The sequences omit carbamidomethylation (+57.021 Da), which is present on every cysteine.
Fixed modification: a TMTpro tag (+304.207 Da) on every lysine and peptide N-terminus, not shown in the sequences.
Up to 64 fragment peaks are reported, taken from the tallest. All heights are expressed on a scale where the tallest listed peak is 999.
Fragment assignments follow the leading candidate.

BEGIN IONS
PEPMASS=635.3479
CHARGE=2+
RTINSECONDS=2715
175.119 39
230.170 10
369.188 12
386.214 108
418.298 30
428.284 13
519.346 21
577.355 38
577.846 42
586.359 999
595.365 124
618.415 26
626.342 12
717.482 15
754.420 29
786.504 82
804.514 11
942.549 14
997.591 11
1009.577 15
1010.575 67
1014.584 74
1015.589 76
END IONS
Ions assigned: y_1 +R = 175.12, y_3 +PN = 386.21, b_1 +L = 418.30, b_2 +T = 519.35, b_3 +V = 618.42, b_4 +V = 717.48, y_3-NH3 = 369.19, y_7-H3PO4 = 754.42, b_5-H3PO4 = 786.50, b_7-H3PO4 = 997.59, precursor-H3PO4^2+ = 586.36, precursor-H2O^2+ = 626.34
Possible identities: {"LTVVS(+79.97)PNR": 0.99}
Modified residues: phosphorylation on S5 | Molecular formula: C46[13C]7H94N13[15N]2O18P | Monoisotopic mass: 1268.6814 Da | Error: -0.2 ppm | Bond coverage: 6 of 7 | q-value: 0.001 | Taxon: Homo sapiens | Measured neutral mass: 1268.681 Da

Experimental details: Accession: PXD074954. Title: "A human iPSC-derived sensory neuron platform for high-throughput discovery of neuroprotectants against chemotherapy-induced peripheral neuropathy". Organism: Homo sapiens. Conditions of this sample: run type: fraction series; extract: Fe-NTA phosphopeptide enrichment; fraction: 12. Proteolysis was carried out with trypsin. Fragmentation was carried out by HCD, with Orbitrap Ascend as the instrument.